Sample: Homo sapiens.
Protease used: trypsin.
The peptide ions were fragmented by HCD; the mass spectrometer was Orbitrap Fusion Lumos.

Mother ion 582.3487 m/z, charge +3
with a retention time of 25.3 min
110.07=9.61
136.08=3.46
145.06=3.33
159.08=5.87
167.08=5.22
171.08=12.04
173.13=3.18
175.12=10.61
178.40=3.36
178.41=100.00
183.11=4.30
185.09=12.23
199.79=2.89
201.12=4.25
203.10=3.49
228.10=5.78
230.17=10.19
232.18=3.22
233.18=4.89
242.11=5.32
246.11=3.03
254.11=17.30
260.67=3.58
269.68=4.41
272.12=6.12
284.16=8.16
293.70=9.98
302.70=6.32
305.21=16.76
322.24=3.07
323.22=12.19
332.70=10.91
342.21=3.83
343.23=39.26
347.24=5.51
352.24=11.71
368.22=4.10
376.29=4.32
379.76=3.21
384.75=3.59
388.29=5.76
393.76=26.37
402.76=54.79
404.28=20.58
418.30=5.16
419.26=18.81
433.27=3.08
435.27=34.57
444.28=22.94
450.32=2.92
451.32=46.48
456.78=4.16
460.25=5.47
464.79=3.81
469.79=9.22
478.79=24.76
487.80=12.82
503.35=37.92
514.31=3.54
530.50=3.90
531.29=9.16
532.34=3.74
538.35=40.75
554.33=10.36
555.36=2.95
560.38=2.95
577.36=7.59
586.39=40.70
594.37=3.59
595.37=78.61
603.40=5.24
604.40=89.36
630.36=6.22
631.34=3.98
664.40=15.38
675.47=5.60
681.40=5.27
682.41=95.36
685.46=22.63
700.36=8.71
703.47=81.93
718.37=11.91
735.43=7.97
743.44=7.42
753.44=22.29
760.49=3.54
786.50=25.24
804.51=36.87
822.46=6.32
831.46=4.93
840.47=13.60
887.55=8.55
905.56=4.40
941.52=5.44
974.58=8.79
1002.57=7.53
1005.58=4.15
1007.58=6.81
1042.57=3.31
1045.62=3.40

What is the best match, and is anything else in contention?
1. (+304.21)-VVTVTTSASGSK(+304.21) 99%

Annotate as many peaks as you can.
451.32 = y1 | 538.35 = y2 | 269.68 = y2(2+) | 595.37 = y3 | 682.41 = y4 | 753.44 = y5 | 840.47 = y6 | 941.52 = y7 | 1042.57 = y8 | 404.28 = b1 | 503.35 = b2 | 604.40 = b3 | 703.47 = b4 | 804.51 = b5 | 905.56 = b6 | 260.67 = y2-H2O(2+) | 577.36 = y3-H2O | 664.40 = y4-H2O | 332.70 = y4-H2O(2+) | 735.43 = y5-H2O | 368.22 = y5-H2O(2+) | 822.46 = y6-H2O | 586.39 = b3-H2O | 685.46 = b4-H2O | 786.50 = b5-H2O | 887.55 = b6-H2O | 974.58 = b7-H2O | 1045.62 = b8-H2O | 376.29 = a1 | 675.47 = a4 | 145.06 = int. SG | 159.08 = int. SA | 173.13 = int. VT-CO | 183.11 = int. VT-H2O | 185.09 = int. TT-H2O | 201.12 = int. VT | 203.10 = int. TT | 228.10 = int. SAS-H2O | 246.11 = int. SAS | 305.21 = tag ion